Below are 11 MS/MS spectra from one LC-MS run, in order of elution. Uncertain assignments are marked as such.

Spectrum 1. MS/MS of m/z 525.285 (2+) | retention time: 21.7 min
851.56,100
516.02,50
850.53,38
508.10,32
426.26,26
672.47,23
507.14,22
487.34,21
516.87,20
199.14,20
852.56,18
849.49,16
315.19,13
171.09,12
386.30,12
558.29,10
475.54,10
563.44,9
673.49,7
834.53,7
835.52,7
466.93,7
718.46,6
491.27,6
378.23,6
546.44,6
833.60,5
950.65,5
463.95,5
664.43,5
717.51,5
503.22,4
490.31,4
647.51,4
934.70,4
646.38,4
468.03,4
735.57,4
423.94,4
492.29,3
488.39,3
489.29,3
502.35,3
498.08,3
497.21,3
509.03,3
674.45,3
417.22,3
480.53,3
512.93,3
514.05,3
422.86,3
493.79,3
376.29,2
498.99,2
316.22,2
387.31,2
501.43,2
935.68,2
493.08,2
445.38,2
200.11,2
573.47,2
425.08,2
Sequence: no peptide assigned

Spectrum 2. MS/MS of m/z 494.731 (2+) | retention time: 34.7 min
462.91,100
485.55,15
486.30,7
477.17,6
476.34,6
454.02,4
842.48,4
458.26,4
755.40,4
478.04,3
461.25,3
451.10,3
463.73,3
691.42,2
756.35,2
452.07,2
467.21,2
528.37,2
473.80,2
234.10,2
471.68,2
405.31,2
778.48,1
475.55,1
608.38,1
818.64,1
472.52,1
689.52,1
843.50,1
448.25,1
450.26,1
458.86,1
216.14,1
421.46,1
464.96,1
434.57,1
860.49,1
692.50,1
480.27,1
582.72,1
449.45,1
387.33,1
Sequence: not identified

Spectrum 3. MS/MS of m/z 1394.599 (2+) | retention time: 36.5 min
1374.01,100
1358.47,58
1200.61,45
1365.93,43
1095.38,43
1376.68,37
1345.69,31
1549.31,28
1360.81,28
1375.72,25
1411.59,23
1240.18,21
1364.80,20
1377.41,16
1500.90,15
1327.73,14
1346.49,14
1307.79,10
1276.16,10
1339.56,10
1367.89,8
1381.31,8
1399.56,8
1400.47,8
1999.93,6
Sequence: none found

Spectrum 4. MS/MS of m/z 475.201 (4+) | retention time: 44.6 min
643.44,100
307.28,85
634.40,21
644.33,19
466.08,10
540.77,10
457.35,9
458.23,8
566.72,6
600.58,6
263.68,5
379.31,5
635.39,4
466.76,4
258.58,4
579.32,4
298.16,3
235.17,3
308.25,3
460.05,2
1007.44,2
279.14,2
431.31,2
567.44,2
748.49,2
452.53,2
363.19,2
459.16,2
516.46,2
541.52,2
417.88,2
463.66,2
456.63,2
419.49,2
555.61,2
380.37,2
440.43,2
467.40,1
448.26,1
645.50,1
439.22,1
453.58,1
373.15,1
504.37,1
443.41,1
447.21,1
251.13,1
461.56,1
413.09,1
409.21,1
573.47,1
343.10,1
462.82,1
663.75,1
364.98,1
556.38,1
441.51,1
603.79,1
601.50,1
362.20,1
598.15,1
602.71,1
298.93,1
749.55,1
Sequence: YDTM[Oxidation]DYDHIDPHFGR
Assignment confidence: 90%
Alternative assignments: none in contention
Molecular formula: C83H112N22O28S
Source protein: Alpha-glucosidase (SAMN02745229_02844, A0A1M5ZZ77)
Residues: 226-240
Protein's organism: Butyrivibrio fibrisolvens
Annotation:
m/z 258.58: y4(2+)
m/z 279.14: b2
m/z 307.28: y5(2+)
m/z 379.31: y3
m/z 380.37: y3 iso1
m/z 540.77: y13(3+)
m/z 634.40: b10-18(2+)
m/z 643.44: b10(2+)

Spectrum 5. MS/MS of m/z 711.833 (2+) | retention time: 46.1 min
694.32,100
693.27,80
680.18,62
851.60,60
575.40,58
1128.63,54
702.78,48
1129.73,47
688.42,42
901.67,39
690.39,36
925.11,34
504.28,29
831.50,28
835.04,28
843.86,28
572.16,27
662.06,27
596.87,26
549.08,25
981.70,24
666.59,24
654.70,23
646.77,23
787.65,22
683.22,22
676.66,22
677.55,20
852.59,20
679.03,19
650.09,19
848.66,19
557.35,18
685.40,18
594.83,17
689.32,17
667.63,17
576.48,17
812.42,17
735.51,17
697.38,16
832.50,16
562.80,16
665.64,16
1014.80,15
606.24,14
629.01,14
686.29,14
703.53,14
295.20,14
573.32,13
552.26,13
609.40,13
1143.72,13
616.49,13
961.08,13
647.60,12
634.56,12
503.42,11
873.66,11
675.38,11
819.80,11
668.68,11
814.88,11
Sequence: FM[Oxidation]NYYLPTTEK
Assignment confidence: 80%
Alternative assignments: none in contention
Annotation:
m/z 295.20: b2
m/z 557.35: y5-18
m/z 572.16: b4
m/z 573.32: b4 iso1
m/z 575.40: y5
m/z 576.48: y5 iso1
m/z 688.42: y6
m/z 689.32: y6 iso1
m/z 702.78: parent-18(2+)
m/z 851.60: y7
m/z 852.59: y7 iso1
m/z 1128.63: y9
m/z 1129.73: y9 iso1

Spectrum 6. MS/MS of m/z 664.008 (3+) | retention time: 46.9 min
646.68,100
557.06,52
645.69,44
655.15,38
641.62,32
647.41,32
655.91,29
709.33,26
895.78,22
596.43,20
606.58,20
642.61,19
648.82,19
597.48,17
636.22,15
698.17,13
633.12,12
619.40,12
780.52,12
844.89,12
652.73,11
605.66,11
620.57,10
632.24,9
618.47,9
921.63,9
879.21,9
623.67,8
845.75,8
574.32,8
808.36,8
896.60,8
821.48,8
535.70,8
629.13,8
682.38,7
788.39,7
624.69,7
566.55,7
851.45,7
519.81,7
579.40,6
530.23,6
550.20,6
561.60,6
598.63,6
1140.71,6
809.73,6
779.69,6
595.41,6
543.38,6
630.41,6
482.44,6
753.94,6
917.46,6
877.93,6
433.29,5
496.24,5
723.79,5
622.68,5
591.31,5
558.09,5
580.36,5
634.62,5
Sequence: VTGSTKPEPELAALYEER
Assignment confidence: 75%
Alternative assignments: none in contention
Annotation:
m/z 433.29: y3
m/z 574.32: b6
m/z 596.43: y4
m/z 641.62: b13(2+)
m/z 698.17: b14(2+)
m/z 709.33: y5 or y12(2+)
m/z 779.69: b15(2+)
m/z 780.52: y6
m/z 851.45: y7
m/z 895.78: y16(2+)

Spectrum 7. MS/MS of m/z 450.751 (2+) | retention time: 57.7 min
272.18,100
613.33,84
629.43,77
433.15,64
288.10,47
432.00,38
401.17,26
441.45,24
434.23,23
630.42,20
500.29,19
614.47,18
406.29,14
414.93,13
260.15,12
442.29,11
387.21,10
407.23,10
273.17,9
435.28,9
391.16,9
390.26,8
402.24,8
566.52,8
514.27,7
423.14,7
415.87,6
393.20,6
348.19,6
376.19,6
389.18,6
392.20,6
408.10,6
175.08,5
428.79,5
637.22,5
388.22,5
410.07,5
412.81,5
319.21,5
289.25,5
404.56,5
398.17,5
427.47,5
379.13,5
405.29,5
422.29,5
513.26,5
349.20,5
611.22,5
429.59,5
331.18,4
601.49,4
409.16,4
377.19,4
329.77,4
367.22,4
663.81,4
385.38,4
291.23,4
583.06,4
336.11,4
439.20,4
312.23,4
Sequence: TWLLDPR
Assignment confidence: 75%
Alternative assignments: none in contention
Annotation:
m/z 175.08: y1
m/z 260.15: a2
m/z 272.18: y2
m/z 288.10: b2
m/z 387.21: y3
m/z 401.17: b3
m/z 402.24: b3 iso1
m/z 500.29: y4
m/z 514.27: b4
m/z 613.33: y5
m/z 614.47: y5 iso1
m/z 629.43: b5
m/z 630.42: b5 iso1

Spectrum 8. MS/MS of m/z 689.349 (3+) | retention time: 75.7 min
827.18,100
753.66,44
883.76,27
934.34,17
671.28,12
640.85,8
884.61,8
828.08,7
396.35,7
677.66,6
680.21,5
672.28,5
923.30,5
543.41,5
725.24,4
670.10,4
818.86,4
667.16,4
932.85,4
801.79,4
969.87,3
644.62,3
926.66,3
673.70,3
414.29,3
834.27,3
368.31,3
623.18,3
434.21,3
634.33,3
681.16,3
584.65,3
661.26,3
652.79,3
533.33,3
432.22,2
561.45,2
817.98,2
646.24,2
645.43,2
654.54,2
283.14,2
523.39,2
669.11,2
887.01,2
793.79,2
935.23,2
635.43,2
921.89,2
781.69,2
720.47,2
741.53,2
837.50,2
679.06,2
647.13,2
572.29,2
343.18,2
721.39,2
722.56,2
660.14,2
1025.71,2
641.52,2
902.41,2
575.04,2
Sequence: AGATLFGSGWVWLSADKDGK
Assignment confidence: 90%
Alternative assignments: none in contention
Molecular formula: C95H140N24O28
Annotation:
m/z 283.14: b4-18
m/z 414.29: b5
m/z 561.45: b6
m/z 652.79: y11(2+)
m/z 753.66: y14(2+)
m/z 827.18: y15(2+)
m/z 883.76: y16(2+)
m/z 934.34: y17(2+)

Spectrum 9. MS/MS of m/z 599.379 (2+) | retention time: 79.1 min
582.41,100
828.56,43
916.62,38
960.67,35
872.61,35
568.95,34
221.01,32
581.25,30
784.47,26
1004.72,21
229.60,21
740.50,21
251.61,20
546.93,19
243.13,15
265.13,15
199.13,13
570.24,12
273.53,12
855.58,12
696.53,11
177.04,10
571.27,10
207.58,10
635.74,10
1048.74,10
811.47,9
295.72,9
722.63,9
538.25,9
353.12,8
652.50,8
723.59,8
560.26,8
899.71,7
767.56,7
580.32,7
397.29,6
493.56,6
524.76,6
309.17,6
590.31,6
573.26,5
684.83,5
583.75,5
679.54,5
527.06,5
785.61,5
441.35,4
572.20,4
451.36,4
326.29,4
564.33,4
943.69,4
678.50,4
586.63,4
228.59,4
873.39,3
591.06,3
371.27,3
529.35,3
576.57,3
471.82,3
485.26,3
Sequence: no reliable match

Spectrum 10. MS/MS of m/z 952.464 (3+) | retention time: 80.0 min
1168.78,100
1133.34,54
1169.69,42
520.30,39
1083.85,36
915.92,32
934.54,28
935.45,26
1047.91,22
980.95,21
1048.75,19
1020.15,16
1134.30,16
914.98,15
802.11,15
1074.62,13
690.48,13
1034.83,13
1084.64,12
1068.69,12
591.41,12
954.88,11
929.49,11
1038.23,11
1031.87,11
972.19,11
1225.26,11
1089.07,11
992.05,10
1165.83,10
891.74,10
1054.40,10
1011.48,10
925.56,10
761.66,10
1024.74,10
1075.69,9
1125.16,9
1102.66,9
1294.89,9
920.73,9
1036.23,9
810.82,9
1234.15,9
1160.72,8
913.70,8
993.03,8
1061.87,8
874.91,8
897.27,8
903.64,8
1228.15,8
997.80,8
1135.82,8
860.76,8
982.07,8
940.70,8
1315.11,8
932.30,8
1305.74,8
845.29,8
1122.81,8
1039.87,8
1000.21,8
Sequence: QVPQDFENADDLTFVFDIAVAPEFK
Assignment confidence: 90%
Alternative assignments: none in contention
Molecular formula: C132H191N29O42
Annotation:
m/z 520.30: y4
m/z 591.41: y5
m/z 690.48: y6
m/z 761.66: y7
m/z 860.76: b15(2+)
m/z 1011.48: b9-18
m/z 1083.85: b19(2+)
m/z 1133.34: b20(2+)
m/z 1168.78: b21(2+)
m/z 1305.74: y23-18(2+)

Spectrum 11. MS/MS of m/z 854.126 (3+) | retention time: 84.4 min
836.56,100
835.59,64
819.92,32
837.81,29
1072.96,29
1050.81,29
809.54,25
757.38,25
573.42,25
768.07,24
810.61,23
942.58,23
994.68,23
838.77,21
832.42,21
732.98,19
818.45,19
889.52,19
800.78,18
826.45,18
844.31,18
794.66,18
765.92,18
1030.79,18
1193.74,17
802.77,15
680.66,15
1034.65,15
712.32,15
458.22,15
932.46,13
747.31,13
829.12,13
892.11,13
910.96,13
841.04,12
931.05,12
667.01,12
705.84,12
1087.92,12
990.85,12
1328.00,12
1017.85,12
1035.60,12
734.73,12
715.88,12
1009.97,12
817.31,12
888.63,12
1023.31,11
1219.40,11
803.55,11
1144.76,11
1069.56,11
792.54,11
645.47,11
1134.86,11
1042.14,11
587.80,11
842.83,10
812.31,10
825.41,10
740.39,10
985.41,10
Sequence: EISIGDFVLTGGELVAAMIADAIVR
Assignment confidence: 60%
Alternative assignments: none in contention
Annotation:
m/z 458.22: y4
m/z 573.42: y5
m/z 757.38: y7
m/z 765.92: b15(2+)
m/z 836.56: b17(2+)
m/z 888.63: y8
m/z 942.58: y9-17
m/z 994.68: b20(2+)
m/z 1087.92: b22(2+)
m/z 1193.74: b24(2+)

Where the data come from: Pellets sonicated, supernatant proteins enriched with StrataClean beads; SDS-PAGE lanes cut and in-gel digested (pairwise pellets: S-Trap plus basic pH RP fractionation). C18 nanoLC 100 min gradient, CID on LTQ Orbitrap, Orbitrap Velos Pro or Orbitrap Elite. Protease used: trypsin. The experiment used CID for fragmentation. Fragment m/z values are accurate only to about 0.5.